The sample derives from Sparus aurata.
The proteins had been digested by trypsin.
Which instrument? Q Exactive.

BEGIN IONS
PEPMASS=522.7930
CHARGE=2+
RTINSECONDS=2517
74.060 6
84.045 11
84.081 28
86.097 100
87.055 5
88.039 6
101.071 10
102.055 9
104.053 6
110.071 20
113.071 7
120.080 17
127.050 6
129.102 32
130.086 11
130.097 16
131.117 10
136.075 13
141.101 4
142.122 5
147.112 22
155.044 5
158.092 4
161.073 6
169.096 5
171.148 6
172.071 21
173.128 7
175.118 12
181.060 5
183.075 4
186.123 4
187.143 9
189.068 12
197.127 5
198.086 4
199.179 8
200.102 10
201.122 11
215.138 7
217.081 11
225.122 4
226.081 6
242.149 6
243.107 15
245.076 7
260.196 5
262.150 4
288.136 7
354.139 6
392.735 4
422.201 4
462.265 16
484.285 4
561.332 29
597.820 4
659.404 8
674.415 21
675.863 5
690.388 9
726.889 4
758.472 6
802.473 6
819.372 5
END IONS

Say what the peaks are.
175.118 [y1+ +R], 262.150 [y2+ +S], 462.265 [y4+ +SL], 561.332 [y5+ +V], 674.415 [y6+ +I], 802.473 [y7+ +Q], 172.071 [b2+ +GN], 243.107 [b3+ +A], 158.092 [y1-NH3+], 392.735 [y7-H2O++], 155.044 [b2-NH3+], 226.081 [b3-NH3+], 354.139 [b4-NH3+], 84.045 [Q-NH3 immonium], 86.097 [L/I immonium], 87.055 [N immonium], 101.071 [Q immonium]

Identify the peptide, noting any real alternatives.
GNAQIVSLSR (confidence 99%)

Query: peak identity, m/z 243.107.
m/z 243.107 is b3+: the first 3 residues (GNA), charge 1+.

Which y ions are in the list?
y1, y2, y4, y5, y6 and y7.

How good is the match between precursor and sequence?
Calculated m/z: 522.7935; error: -0.9 ppm.

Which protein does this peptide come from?
Metalloendopeptidase (LOC115580129, A0A671UL10), residues 153 to 162.